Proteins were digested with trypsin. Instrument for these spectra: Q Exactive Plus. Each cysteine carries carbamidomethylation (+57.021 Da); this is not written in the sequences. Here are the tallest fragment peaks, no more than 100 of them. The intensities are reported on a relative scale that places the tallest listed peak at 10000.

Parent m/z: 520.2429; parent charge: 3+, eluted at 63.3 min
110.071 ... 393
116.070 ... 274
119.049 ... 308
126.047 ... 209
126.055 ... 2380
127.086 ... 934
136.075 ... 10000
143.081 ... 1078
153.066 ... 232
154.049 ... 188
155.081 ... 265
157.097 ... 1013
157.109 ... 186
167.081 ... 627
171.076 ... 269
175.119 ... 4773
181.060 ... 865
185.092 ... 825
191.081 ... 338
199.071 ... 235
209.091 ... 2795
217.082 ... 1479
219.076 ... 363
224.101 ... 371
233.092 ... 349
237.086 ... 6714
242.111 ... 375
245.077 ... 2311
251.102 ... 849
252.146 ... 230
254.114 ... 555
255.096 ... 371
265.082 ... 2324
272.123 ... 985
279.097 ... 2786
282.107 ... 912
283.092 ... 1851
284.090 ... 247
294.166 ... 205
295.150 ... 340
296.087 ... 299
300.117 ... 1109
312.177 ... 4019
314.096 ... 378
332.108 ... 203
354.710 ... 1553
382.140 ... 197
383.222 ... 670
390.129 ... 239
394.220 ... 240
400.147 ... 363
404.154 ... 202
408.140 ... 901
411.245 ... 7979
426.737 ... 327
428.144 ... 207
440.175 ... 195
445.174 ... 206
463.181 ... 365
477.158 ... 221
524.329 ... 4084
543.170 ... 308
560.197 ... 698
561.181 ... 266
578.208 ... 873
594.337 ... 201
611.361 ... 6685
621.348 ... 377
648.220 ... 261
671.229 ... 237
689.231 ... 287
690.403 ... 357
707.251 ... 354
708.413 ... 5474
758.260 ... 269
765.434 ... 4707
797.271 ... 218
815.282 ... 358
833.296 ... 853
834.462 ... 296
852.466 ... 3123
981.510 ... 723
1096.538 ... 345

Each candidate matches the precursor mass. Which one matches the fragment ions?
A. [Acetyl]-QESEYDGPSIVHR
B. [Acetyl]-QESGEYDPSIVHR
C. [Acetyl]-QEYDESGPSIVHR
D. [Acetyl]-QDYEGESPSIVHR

Answer: C

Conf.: probable
Peak annotations:
110.071,H immonium
127.086,internal-GP-CO
136.075,Y immonium
143.081,a1
155.081,internal-GP
157.097,internal-PS-CO
157.109,y1-H2O
167.081,internal-PS-H2O
171.076,b1
175.119,y1
185.092,internal-PS
199.071,internal-ES-H2O
217.082,internal-ES
224.101,internal-SGP-H2O
242.111,internal-SGP
245.077,internal-DE
251.102,internal-YD-CO
272.123,a2
279.097,internal-YD
282.107,b2-H2O
283.092,b2-NH3
294.166,y2-H2O
295.150,y2-NH3
300.117,b2
312.177,y2
314.096,internal-DES-H2O
332.108,internal-DES
354.710,y6^2
383.222,y7^2
390.129,internal-EYD-H2O
394.220,y3-NH3
408.140,internal-EYD
411.245,y3
426.737,y8^2
445.174,b3-H2O
463.181,b3
524.329,y4
560.197,b4-H2O
561.181,b4-NH3
578.208,b4
594.337,y5-NH3
611.361,y5
690.403,y6-H2O
707.251,b5
708.413,y6
765.434,y7
833.296,b7-H2O
834.462,y8-H2O
852.466,y8
981.510,y9
1096.538,y10